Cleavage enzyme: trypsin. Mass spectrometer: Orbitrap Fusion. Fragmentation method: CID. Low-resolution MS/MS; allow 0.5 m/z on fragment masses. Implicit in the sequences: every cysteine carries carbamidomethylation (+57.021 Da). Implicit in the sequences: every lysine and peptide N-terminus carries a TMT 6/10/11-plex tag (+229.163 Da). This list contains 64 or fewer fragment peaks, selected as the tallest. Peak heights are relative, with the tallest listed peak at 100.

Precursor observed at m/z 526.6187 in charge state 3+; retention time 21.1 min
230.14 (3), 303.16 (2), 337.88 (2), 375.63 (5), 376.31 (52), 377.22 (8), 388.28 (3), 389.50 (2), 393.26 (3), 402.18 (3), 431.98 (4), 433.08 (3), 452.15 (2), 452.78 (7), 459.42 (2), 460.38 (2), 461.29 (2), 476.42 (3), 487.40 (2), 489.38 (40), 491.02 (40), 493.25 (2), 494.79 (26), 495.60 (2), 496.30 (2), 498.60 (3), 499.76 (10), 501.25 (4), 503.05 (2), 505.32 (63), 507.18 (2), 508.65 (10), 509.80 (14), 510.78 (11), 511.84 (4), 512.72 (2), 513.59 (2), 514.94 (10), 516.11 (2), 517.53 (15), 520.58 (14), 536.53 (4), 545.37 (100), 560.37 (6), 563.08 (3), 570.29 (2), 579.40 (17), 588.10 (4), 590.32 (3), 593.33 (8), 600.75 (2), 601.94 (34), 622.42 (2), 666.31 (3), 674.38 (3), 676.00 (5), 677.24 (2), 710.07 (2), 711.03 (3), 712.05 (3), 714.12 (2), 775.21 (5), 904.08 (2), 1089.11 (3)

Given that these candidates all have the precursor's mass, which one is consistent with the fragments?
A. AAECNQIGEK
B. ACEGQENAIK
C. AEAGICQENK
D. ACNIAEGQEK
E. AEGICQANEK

Selected: B, ACEGQENAIK.

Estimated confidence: 99%
Marked peaks: y1 376.31 | y1 M+1 377.22 | b5^2+ 388.28 | y5^2+ 402.18 | b6^2+ 452.78 | y2 489.38 | y7^2+ 494.79 | b7^2+ 509.80 | precursor-18^3+ 520.58 | b8^2+ 545.37 | y3 560.37 | b3 590.32 | b9^2+ 601.94 | y4 674.38 | b5 775.21